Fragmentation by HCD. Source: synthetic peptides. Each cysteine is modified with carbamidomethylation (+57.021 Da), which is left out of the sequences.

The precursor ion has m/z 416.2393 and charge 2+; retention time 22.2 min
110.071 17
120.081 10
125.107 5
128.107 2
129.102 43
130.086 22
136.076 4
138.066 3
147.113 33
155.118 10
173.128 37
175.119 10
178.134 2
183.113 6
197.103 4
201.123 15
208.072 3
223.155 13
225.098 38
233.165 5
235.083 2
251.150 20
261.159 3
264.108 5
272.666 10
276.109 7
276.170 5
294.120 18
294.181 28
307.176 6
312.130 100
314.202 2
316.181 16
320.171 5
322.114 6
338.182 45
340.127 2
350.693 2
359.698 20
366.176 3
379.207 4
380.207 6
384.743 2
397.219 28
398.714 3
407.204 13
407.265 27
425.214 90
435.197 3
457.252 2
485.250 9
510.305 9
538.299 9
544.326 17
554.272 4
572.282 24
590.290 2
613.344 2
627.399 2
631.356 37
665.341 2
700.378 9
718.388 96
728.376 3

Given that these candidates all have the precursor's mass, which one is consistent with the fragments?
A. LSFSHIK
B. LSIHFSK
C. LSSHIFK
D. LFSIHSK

C fits best.

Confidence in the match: almost certain, 99%
Marked peaks: 312.130 int. SSH, 718.388 y6, 425.214 b4, 338.182 int. SHI, 129.102 y1-H2O, 225.098 int. SH, 631.356 y5, 173.128 a2, 147.113 y1, 294.181 y2, 397.219 a4, 407.265 y3, 130.086 y1-NH3, 251.150 int. HI, 359.698 y6++, 294.120 int. SSH-H2O, 544.326 y4, 110.071 Imm-H, 316.181 y5++, 201.123 b2, 223.155 int. HI-CO, 407.204 b4-H2O, 120.081 Imm-F, 272.666 y4++, 700.378 y6-H2O, 510.305 a5, 538.299 b5, 485.250 int. SHIF, 183.113 b2-H2O, 307.176 y5-H2O++, 233.165 int. IF-CO, 320.171 int. SHI-H2O, 276.170 y2-H2O, 197.103 int. SH-CO, 261.159 int. IF, 350.693 y6-H2O++, 613.344 y5-H2O